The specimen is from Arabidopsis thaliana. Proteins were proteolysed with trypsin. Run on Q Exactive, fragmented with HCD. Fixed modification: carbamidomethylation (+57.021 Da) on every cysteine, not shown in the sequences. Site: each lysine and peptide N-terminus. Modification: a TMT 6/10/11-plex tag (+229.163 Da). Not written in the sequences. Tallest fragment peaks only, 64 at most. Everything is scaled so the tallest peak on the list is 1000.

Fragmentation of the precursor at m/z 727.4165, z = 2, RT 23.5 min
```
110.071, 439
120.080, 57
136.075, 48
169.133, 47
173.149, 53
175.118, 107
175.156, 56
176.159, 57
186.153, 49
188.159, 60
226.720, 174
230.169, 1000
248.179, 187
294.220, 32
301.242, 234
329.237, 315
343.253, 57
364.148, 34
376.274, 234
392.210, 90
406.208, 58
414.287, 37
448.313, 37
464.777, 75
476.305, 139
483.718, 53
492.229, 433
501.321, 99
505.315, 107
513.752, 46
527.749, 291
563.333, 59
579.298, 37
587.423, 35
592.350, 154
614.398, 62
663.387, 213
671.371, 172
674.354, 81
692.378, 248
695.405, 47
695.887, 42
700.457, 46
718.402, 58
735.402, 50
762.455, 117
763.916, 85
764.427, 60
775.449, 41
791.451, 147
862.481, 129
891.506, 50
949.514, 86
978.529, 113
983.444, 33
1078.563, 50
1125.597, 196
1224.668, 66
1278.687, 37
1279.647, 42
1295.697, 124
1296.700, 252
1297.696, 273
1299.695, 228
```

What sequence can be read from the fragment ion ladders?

The uncharged mass of the precursor at m/z 727.4165 (2+) is 1452.818 Da.

Series: y; read from: C-terminus; start: water plus a proton (19.018):
y1 376.274: +357.256 = K(+229.16)
y2 505.315: +129.041 = E
y3 592.350: +87.035 = S
y4 663.387: +71.037 = A
y5 762.455: +99.068 = V
y6 891.506: +129.051 = E
y7 978.529: +87.023 = S
y8 1125.597: +147.068 = F
From: last y ion; to: whole peptide (MH+); difference: 328.23 = V with the terminal +229.16

In the b series, reading runs from the N-terminus and begins at a proton (1.007):
b1 329.237: +328.230 = V with the terminal +229.16
b2 476.305: +147.068 = F
b3 563.333: +87.028 = S
b4 692.378: +129.045 = E
b5 791.451: +99.073 = V
b6 862.481: +71.030 = A
b7 949.514: +87.033 = S
b8 1078.563: +129.049 = E
What is left from the last b ion to MH+ less water: 357.25 = K(+229.16)

The spectrum matches VFSEVASEK, whose calculated mass is 1452.823 Da.

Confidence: 99%
Peak assignments: 120.080 (imm. F), 230.169 (cleaved tag), 301.242 (a1), 329.237 (b1), 364.148 (FSE internal), 376.274 (y1), 448.313 (a2), 476.305 (b2), 505.315 (y2), 563.333 (b3), 592.350 (y3), 663.387 (y4), 692.378 (b4), 718.402 (p-H2O^2+), 762.455 (y5), 791.451 (b5), 862.481 (b6), 891.506 (y6), 949.514 (b7), 978.529 (y7), 1078.563 (b8), 1125.597 (y8)